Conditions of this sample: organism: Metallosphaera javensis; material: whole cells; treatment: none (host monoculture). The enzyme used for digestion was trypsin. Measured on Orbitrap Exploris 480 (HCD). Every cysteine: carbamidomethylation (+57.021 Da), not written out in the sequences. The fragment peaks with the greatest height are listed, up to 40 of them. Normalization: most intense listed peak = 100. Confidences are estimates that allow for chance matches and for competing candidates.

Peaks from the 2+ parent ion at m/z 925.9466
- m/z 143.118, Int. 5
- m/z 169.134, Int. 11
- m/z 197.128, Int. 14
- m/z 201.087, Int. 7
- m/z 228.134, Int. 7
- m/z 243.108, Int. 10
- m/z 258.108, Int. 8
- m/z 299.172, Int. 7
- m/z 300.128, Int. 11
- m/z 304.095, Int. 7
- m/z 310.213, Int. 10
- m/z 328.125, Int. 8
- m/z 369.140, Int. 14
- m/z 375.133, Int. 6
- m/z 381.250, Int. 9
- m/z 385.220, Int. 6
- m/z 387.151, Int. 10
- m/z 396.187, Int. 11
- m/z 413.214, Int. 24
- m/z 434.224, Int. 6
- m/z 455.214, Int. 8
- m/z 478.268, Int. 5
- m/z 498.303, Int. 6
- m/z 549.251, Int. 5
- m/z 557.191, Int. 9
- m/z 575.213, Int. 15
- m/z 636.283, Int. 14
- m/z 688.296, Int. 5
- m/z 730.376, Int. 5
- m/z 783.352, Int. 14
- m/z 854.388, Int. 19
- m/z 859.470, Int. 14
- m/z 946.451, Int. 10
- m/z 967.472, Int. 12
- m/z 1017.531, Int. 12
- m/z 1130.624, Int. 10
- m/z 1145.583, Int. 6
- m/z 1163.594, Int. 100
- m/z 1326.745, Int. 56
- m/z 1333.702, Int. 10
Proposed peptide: unidentified